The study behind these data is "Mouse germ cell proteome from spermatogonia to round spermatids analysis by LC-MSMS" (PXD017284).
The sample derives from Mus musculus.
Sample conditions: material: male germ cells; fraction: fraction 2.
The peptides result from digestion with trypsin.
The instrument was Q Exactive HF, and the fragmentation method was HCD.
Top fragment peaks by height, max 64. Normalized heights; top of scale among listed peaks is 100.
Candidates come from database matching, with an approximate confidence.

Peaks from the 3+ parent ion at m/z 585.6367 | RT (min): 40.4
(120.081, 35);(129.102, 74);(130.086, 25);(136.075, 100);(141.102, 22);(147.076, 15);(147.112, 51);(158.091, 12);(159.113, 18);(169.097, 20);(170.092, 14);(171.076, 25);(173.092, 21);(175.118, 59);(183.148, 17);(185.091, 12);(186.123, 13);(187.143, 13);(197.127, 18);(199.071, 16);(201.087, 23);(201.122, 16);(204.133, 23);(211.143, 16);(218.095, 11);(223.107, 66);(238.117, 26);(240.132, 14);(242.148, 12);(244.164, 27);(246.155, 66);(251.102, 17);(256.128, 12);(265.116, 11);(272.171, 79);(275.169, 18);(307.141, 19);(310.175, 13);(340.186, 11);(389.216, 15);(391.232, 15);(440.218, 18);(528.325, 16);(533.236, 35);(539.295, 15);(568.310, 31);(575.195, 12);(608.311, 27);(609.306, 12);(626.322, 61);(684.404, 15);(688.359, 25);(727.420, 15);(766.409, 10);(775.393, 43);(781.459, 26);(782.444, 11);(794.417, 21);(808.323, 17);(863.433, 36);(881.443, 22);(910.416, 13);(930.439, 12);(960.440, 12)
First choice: RPADVSPASVSGELNAGK - 99%
Mods: none; Elemental formula: C73H123N23O27; Mass error: -4.3 ppm; Explained intensity: 33%; Bond coverage: 11 of 17; From protein: Ubiquitin carboxyl-terminal hydrolase 8 (Usp8, Q80U87); Taxon: Mus musculus
Peak identities: 129.102 y1-H2O; 130.086 y1-NH3; 147.112 y1; 186.123 y2-H2O; 204.133 y2; 238.117 int(SPA-H2O); 256.128 int(SPA); 275.169 y3; 389.216 y4; 440.218 b4; 539.295 b5; 608.311 b6-H2O; 626.322 b6; 688.359 y7; 775.393 y8; 794.417 b8; 863.433 b9-H2O; 881.443 b9